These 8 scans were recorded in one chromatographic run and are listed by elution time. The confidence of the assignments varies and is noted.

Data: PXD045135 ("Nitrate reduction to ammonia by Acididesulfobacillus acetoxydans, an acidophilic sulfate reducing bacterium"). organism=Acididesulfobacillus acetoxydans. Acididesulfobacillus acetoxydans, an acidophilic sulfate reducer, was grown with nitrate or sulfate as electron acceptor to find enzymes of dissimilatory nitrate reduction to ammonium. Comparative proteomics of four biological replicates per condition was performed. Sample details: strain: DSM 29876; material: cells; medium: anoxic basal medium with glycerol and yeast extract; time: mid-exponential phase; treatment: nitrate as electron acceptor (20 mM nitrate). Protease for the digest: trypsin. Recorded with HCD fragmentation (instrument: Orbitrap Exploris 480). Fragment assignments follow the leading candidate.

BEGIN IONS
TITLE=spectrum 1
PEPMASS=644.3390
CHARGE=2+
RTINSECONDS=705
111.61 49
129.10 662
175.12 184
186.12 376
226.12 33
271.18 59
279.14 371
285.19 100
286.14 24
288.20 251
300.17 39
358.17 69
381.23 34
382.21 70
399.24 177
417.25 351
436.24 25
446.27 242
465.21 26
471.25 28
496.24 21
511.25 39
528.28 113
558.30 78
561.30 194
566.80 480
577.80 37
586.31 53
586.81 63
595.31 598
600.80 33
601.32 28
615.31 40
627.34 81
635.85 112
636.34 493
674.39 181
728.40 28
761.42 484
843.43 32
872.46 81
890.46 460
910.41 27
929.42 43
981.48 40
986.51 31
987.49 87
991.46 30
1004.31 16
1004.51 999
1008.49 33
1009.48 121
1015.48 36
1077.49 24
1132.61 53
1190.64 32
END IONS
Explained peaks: none made
Sequence: no peptide assigned
Seems to contain ions of: VGKNESLDSALR (2+, m/z 644.86): 175.12 -> y1, 285.19 -> b3, 288.20 -> y2, 399.24 -> b4, 446.27 -> y4, 528.28 -> b5, 561.30 -> y5, 761.42 -> y7, 890.46 -> y8, 1004.51 -> y9

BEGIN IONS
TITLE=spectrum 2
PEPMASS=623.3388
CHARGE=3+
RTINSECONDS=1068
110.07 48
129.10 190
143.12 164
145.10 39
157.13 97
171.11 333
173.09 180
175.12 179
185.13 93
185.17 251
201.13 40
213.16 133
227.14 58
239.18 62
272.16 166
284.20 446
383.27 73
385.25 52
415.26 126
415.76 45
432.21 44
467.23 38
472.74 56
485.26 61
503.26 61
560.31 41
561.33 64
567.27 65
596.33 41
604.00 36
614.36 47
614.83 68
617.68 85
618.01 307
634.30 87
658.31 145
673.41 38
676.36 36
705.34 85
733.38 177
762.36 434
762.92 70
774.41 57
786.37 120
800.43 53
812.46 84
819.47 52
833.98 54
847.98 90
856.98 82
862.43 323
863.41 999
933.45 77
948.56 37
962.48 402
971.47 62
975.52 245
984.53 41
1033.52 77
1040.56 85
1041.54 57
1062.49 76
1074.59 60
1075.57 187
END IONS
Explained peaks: none made
Sequence: none found
Seems to contain ions of: AVLVTGAMQAER (2+, m/z 623.34): 171.11 -> b2, 175.12 -> y1, 284.20 -> b3, 634.30 -> y5, 705.34 -> y6, 762.36 -> y7, 863.41 -> y8, 962.48 -> y9

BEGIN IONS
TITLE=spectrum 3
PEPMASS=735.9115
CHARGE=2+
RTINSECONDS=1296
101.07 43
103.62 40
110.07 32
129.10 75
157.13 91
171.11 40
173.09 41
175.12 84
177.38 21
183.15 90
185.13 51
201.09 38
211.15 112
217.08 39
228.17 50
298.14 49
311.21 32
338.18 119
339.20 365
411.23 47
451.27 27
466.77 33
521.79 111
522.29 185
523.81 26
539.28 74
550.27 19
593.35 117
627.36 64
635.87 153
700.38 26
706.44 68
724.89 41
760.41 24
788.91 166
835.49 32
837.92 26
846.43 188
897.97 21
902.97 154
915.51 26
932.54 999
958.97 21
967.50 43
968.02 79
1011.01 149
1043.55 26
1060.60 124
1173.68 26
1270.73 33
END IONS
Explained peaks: none made
Sequence: unassigned

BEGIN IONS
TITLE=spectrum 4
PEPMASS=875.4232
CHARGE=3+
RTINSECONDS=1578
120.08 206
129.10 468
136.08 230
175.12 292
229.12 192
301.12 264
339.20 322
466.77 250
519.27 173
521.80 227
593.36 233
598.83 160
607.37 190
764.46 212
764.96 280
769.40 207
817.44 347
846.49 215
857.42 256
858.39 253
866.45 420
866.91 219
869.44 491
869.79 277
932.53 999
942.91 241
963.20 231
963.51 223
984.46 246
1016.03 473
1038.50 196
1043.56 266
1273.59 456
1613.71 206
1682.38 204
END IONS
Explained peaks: none made
Sequence: no confident match

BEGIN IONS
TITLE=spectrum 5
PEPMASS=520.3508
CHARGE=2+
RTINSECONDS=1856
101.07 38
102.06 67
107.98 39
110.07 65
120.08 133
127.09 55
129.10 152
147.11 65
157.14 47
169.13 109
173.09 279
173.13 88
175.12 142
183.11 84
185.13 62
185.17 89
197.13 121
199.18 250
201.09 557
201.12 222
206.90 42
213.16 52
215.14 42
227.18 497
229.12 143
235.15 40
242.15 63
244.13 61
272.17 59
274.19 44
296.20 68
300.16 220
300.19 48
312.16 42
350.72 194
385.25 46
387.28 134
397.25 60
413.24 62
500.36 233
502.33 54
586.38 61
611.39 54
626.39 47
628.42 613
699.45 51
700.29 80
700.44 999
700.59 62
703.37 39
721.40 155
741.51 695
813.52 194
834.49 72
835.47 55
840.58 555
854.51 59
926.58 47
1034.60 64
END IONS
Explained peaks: 175.12 -> y1 +R, 700.44 -> y6, 350.72 -> y6²⁺, 813.52 -> y7 +I, 227.18 -> b2 +IL, 199.18 -> a2
Sequence: ILIPTTLIR
Match probability: 70%
Further peaks fit a co-eluting peptide: AEVLQILVR (2+, m/z 520.83): 201.09 -> b2, 274.19 -> y2, 300.16 -> b3, 387.28 -> y3, 413.24 -> b4, 500.36 -> y4, 628.42 -> y5, 741.51 -> y6, 840.58 -> y7

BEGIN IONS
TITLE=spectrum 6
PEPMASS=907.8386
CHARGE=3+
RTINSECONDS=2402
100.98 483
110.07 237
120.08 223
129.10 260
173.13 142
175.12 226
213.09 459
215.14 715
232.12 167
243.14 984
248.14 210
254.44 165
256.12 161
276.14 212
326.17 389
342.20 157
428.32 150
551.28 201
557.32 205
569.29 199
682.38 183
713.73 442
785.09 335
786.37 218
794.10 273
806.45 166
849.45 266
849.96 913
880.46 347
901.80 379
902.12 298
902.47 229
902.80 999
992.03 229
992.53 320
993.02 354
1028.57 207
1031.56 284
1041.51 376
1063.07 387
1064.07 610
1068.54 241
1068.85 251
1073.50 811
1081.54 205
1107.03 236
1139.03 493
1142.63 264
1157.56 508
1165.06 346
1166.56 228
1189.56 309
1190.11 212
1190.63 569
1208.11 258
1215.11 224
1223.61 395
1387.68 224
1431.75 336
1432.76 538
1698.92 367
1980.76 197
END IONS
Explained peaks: none made
Sequence: no peptide assigned

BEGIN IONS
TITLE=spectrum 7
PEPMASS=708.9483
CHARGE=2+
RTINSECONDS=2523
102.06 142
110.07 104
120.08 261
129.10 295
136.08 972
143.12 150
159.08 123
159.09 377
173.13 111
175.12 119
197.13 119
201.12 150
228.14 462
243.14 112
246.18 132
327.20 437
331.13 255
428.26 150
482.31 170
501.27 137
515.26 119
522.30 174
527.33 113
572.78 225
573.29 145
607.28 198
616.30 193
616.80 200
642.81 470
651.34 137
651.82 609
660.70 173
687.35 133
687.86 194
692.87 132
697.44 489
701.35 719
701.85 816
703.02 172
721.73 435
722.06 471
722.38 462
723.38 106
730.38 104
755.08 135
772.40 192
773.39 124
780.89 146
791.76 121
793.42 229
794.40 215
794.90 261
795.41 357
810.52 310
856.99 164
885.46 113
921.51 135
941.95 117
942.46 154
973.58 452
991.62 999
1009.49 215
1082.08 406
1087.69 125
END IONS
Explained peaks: 175.12 -> y1 +R, 482.31 -> y4 +PPL, 991.62 -> y8, 228.14 -> b2 +LN, 327.20 -> b3 +V, 159.09 -> immonium W
Sequence: LNVVPIWIPPLR
Match probability: 55%
Further peaks fit a co-eluting peptide: AGGRIPENPHDSAVWYADTAAEFEVK (4+, m/z 708.35): 246.18 -> y2, 522.30 -> y4, 651.34 -> y5, 722.38 -> y6, 793.42 -> y7, 795.41 -> b8, 1009.49 -> y9

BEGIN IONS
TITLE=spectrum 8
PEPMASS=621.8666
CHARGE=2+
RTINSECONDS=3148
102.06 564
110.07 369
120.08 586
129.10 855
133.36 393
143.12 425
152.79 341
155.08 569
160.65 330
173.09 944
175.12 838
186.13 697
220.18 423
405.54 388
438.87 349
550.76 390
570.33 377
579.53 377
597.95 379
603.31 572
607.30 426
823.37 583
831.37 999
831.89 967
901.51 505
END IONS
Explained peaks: none made
Sequence: no reliable match